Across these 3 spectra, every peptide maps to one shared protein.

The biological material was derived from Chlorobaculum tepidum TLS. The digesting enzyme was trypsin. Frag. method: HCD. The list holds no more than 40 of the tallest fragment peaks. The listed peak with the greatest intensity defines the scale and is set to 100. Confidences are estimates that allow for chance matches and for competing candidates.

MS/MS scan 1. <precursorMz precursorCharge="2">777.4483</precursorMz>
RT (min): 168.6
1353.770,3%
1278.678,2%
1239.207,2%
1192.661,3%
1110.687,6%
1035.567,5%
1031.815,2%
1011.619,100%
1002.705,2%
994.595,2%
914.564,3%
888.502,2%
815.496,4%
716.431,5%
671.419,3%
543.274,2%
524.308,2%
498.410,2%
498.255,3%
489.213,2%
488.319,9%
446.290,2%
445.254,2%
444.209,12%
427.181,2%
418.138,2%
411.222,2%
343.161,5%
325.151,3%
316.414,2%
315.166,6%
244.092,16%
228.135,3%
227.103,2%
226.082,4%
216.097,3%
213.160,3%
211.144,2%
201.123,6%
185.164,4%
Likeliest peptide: SLNEVPVVLDTVLR
P(correct): 0.99
Ions assigned:
488.319	y4
716.431	y6
815.496	y7
914.564	y8
1011.619	y9
1110.687	y10
1353.770	y12
201.123	b2
315.166	b3
444.209	b4
543.274	b5
994.595	y9-NH3
427.181	b4-NH3
185.164	internal VL-CO
213.160	internal VL
216.097	internal NE-CO
226.082	internal NE-H2O
228.135	internal LN
244.092	internal NE
325.151	internal NEV-H2O
343.161	internal NEV
524.308	internal PVVLD

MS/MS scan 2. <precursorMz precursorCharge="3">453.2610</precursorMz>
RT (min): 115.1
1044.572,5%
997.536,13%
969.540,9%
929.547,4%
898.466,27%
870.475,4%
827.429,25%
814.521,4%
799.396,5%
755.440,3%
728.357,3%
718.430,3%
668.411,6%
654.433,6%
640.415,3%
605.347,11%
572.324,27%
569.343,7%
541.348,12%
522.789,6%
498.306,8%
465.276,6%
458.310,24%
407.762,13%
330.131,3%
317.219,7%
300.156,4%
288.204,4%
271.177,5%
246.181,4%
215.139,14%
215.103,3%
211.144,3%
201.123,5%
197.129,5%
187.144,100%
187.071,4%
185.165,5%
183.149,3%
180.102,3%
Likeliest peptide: TIVDDIRIDAVK
P(correct): 0.99
Ions assigned:
246.181	y2
317.219	y3
814.521	y7
407.762	y7++
929.547	y8
465.276	y8++
1044.572	y9
522.789	y9++
572.324	y10++
215.139	b2
197.129	b2-H2O
187.144	a2
215.103	internal VD
330.131	internal VDD
498.306	internal DIRI
Probable second peptide in the scan: ADLM[+15.9949]GIIR, charge 2, m/z 452.75; its peaks: b2 187.071, y2 288.204, b3 300.156, y4 458.310, y5 605.347, y6 718.430

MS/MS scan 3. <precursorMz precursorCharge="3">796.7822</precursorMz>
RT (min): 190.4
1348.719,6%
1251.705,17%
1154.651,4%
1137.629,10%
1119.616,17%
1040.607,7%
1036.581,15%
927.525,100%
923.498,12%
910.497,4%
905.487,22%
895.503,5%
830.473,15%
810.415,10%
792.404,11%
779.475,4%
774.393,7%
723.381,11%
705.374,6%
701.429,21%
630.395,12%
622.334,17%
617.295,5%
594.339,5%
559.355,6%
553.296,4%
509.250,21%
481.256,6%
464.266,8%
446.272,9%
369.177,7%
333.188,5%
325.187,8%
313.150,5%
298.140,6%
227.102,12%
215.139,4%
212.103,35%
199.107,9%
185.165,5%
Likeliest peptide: [-17.0265]-QLFHLTSLITPNLPEAAILTGR
P(correct): 0.99
Ions assigned:
333.188	y3
446.272	y4
559.355	y5
630.395	y6
701.429	y7
830.473	y8
927.525	y9
464.266	y9++
1040.607	y10
1154.651	y11
1251.705	y12
509.250	b4
622.334	b5
723.381	b6
810.415	b7
923.498	b8
1036.581	b9
1137.629	b10
1348.719	b12
910.497	y9-NH3
705.374	b6-H2O
792.404	b7-H2O
905.487	b8-H2O
1119.616	b10-H2O
481.256	a4
594.339	a5
895.503	a8
199.107	internal TP
212.103	internal PN
215.139	internal LT
227.102	internal PE
298.140	internal PEA
313.150	internal TPN
325.187	internal PNL
369.177	internal PEAA

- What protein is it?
  hydroxymethylpyrimidine kinase (thiD, Q8KD78).

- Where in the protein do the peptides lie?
  TIVDDIRIDAVK (68-79), SLNEVPVVLDTVLR (98-111), QLFHLTSLITPNLPEAAILTGR (129-150).

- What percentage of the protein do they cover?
  In residues: 48 of 277, or 17%.